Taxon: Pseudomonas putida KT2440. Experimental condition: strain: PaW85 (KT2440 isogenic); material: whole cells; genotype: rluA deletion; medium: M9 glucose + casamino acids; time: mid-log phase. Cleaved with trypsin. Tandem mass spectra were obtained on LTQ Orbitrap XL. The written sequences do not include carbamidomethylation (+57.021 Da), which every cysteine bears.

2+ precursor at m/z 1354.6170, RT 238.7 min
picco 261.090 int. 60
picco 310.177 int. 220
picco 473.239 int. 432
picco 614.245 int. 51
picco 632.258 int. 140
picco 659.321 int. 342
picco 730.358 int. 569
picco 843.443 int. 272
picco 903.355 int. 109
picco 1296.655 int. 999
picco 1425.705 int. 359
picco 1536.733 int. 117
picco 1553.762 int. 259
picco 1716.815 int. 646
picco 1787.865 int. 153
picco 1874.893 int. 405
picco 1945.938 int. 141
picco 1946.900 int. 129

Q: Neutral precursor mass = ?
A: Taking the proton mass 1.00728 off the m/z and then multiplying by 2 gives 2707.219 Da.

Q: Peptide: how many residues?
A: The peptide has 22 residues.

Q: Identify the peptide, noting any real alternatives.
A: EMIEEMASAYQEPEQVIAWYYK - very strong, 99%

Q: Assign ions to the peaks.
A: 1296.655 (y10), 1716.815 (y13), 730.358 (y5), 473.239 (y3), 1874.893 (y15), 1425.705 (y11), 659.321 (y4), 843.443 (y6), 1553.762 (y12), 310.177 (y2), 1787.865 (y14), 1945.938 (y16), 632.258 (b5), 1536.733 (y12-NH3), 903.355 (b8-H2O), 261.090 (b2), 614.245 (b5-H2O)

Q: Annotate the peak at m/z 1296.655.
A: m/z 1296.655 is identified as y10, representing the last 10 residues (PEQVIAWYYK), charge 1+.

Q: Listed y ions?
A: y2, y3, y4, y5, y6, y10, y11, y12, y13, y14, y15 and y16.

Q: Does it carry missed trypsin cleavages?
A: No missed sites.